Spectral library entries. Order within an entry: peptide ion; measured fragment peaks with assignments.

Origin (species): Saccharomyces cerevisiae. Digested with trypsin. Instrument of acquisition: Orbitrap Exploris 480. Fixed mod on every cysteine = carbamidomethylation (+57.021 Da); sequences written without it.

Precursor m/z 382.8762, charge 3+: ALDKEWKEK
962.499 ... 6 <y7>
719.367 ... 25 <y5>
701.363 ... 8 <y5-H2O>
675.336 ... 7
619.284 ... 6
591.289 ... 14
590.332 ... 17 <y4>
573.268 ... 7 <int EWKE>
538.292 ... 11 <y8++>
481.749 ... 33 <y7++>
473.239 ... 7 <y7-NH3++>
472.227 ... 8
466.225 ... 8
465.729 ... 11
444.224 ... 8 <int KEW>
432.257 ... 8
424.238 ... 9 <y6++>
404.249 ... 8 <y3>
373.173 ... 7 <int DKE>
304.162 ... 12
276.156 ... 7 <y2>
272.171 ... 7
270.146 ... 7 <b5-H2O++>
262.151 ... 17
258.146 ... 12 <y2-H2O>
244.129 ... 7 <int DK>
240.135 ... 6
228.112 ... 9
216.135 ... 10 <int DK-CO>
209.129 ... 9
185.129 ... 9 <b2>
175.119 ... 16
157.133 ... 46 <a2>
147.112 ... 22 <y1>
136.076 ... 22
130.086 ... 19 <y1-NH3>
129.102 ... 100 <y1-H2O>
120.081 ... 10
116.070 ... 6
102.055 ... 10 <imm. E>
Probability: 99%

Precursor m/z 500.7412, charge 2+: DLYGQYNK
772.362 ... 39 <y6>
758.430 ... 3
645.369 ... 2
609.299 ... 35 <y5>
592.278 ... 3 <y5-NH3>
552.279 ... 3 <y4>
535.255 ... 3 <y4-NH3>
534.267 ... 2 <y4-H2O>
491.773 ... 3
462.998 ... 2
424.221 ... 12 <y3>
407.193 ... 3 <y3-NH3>
400.264 ... 11
374.448 ... 2
349.149 ... 13 <int YGQ>
346.176 ... 2
272.170 ... 2
261.156 ... 13 <y2>
259.001 ... 3
244.132 ... 5 <y2-NH3>
243.137 ... 3
229.117 ... 12 <b2>
227.510 ... 3
226.119 ... 5
221.092 ... 3 <int YG>
215.139 ... 7
201.123 ... 100 <a2>
186.088 ... 12 <int GQ>
184.098 ... 2
183.113 ... 8
175.120 ... 2
147.113 ... 6 <y1>
141.103 ... 6
136.076 ... 62 <imm. Y>
130.087 ... 3 <y1-NH3>
129.102 ... 19 <y1-H2O>
120.082 ... 2
119.049 ... 2
110.072 ... 4
101.071 ... 6 <imm. Q>
Probability: 99%

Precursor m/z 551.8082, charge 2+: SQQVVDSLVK
998.549 ... 14 <y9-NH3>
981.518 ... 9
887.519 ... 75 <y8>
870.487 ... 42 <y8-NH3>
869.511 ... 16 <y8-H2O>
856.489 ... 13
759.458 ... 72 <y7>
660.392 ... 80 <y6>
642.348 ... 8
624.337 ... 8
595.371 ... 9
594.377 ... 8
561.323 ... 46 <y5>
514.289 ... 17
499.285 ... 11 <y9-H2O++>
496.276 ... 9
494.227 ... 9
446.298 ... 36 <y4>
443.219 ... 7
435.257 ... 28 <y8-H2O++>
415.220 ... 14 <int VDSL>
397.207 ... 10
359.265 ... 11 <y3>
344.156 ... 29 <b3>
327.131 ... 17 <b3-NH3>
316.152 ... 7 <int DSL>
246.181 ... 25 <y2>
233.123 ... 9
228.132 ... 9 <int QV>
219.148 ... 12
216.098 ... 88 <b2>
200.139 ... 11 <int QV-CO>
199.071 ... 13 <b2-NH3>
181.061 ... 34
147.113 ... 20 <y1>
130.087 ... 9 <y1-NH3>
129.102 ... 13 <y1-H2O>
120.080 ... 19
105.066 ... 100
101.071 ... 31 <imm. Q>
Probability: 99%

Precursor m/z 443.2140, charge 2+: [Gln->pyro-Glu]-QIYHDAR
767.331 ... 5
671.278 ... 5
661.305 ... 28 <y5>
644.371 ... 11
642.323 ... 8
640.269 ... 18 <b5>
525.244 ... 6 <b4>
513.208 ... 5
498.241 ... 51 <y4>
497.251 ... 8 <a4>
496.185 ... 8
457.247 ... 9
416.152 ... 6 <int YHD>
361.182 ... 54 <y3>
349.115 ... 10
340.125 ... 10
331.155 ... 29 <y5++>
310.176 ... 25
301.130 ... 9 <int YH>
273.134 ... 9 <int YH-CO>
253.093 ... 11 <int HD>
249.656 ... 5
249.624 ... 87 <y4++>
246.156 ... 79 <y2>
226.083 ... 7
197.129 ... 29 <a2>
187.144 ... 22
181.061 ... 8
175.119 ... 20 <y1>
158.093 ... 7 <y1-NH3>
147.112 ... 26
136.076 ... 100 <imm. Y>
130.086 ... 16
129.102 ... 28
129.066 ... 8
120.081 ... 8
110.080 ... 4
110.071 ... 59 <imm. H>
102.055 ... 10
101.071 ... 5 <imm. Q>
Probability: 99%